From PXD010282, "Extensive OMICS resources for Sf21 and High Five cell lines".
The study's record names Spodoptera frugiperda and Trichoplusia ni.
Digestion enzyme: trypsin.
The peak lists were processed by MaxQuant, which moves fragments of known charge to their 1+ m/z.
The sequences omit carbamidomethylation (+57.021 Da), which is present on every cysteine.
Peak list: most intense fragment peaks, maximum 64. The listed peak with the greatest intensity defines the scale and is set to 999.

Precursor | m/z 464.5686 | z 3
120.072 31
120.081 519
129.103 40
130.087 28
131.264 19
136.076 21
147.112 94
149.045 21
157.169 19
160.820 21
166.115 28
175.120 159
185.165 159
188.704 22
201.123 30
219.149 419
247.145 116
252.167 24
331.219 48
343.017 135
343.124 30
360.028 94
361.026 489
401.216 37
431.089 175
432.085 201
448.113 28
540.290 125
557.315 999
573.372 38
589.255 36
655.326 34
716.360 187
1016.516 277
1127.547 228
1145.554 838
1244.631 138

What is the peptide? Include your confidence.
1. FVEGSSLDPERR [confident]

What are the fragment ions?
- y4, 557.315
- y10, 1145.554
- imm(F), 120.081
- a2, 219.149
- y9, 1016.516
- y10-H2O, 1127.547
- y1, 175.120
- y11, 1244.631
- y4-NH3, 540.290
- b2, 247.145
- y2, 331.219
- b6-H2O, 589.255
- y5-NH3, 655.326
- int. SL, 201.123
- y2++, 166.115

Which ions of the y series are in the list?
y1, y2, y4, y9, y10 and y11.